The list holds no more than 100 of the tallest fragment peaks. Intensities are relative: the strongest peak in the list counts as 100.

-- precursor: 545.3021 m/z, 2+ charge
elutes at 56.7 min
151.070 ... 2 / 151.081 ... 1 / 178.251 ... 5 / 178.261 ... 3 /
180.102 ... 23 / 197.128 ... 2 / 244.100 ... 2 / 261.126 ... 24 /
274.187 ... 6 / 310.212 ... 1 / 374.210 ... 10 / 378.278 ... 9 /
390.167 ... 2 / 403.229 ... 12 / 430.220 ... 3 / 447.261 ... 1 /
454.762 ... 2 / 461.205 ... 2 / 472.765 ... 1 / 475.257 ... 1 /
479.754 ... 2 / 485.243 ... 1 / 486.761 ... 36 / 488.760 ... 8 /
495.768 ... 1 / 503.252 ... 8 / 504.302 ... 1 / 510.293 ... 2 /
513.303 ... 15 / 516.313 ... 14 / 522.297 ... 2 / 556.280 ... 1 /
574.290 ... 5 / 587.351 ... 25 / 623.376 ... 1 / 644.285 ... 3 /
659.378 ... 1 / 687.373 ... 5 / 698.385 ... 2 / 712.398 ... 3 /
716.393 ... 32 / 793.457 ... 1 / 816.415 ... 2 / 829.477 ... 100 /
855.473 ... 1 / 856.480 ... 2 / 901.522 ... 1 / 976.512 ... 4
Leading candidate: IM[+15.9949]LEALERV
Estimated confidence: high
Modified residues: oxidation on M2
Molecular formula: C47H84N12O15S
Monoisotopic mass: 1088.5900 Da
Share of listed intensity explained: 82%
Neutral mass: 1088.590 Da
What each peak is: y2+ (274.187); y3+ (403.229); y4+ (516.313); y5+ (587.351); y6+ (716.393); y7+ (829.477); y8+ (976.512); y8++ (488.760); b2+ (261.126); b3+ (374.210); b4+ (503.252); b5+ (574.290); b6+ (687.373); b7+ (816.415); b8++ (486.761); y6-H2O+ (698.385); y8-H2O++ (479.754); b2-CH4SO+ (197.128); b3-CH4SO+ (310.212); b4-H2O+ (485.243); b5-CH4SO+ (510.293); b5-H2O+ (556.280); b6-CH4SO+ (623.376); a4+ (475.257); a6+ (659.378); parent-CH4SO++ (513.303); int(M[+15.9949]LE) (390.167); int(M[+15.9949]LEA) (461.205)

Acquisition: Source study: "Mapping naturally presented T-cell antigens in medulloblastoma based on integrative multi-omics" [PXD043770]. Species of origin: Homo sapiens. The sample: material: brain tumor tissue; clinical group: medulloblastoma; extract: HLA class I immunoprecipitation (W6/32). Peptides analyzed as is, no protease digest. Setup: Orbitrap Fusion Lumos, CID.